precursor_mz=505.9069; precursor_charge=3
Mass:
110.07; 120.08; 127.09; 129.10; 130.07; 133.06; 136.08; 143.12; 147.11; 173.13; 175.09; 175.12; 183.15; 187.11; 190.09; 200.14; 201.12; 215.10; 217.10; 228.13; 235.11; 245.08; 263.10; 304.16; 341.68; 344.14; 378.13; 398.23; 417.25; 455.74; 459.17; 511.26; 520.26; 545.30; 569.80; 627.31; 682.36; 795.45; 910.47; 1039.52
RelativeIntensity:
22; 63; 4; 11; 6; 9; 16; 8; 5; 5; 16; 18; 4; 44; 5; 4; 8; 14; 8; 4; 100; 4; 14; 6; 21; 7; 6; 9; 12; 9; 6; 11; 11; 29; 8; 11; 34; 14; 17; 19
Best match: DFDVEDLHQLER
Reliability: 0.99
Next best: none found
Chemical formula: C65H98N18O24; Calculated mass: 1514.7001 Da; Cleavages seen: 10 of 11; Protein: Regulator of G-protein signaling 9-binding protein (RGS9BP, Q8MJG0); Organism: Bos taurus; Precursor neutral mass: 1514.699 Da; Order not fixed by the main ion series: D1-F2
Annotation: immonium H 110.07, immonium F 120.08, y1 175.12, int(DV-CO) 187.11, int(DV) 215.10, a2 235.11, int(ED) 245.08, b2 263.10, y2 304.16, y5++ 341.68, int(DVE) 344.14, b3 378.13, y6++ 398.23, y3 417.25, y7++ 455.74, int(DVED) 459.17, y8-H2O++ 511.26, y8++ 520.26, y4 545.30, y9++ 569.80, y10++ 627.31, y5 682.36, y6 795.45, y7 910.47, y8 1039.52

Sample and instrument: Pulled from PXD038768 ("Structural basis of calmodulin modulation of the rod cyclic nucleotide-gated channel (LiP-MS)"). Sampled organism(s): Bos taurus. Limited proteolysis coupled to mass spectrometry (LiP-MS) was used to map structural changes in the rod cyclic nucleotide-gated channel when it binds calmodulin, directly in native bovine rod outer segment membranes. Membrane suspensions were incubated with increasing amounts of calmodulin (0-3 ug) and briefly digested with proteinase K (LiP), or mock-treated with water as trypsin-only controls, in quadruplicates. Experimental condition: material: rod outer segment membranes. Protein cleavage by trypsin. The instrument was Orbitrap Exploris 480, and the fragmentation method was HCD.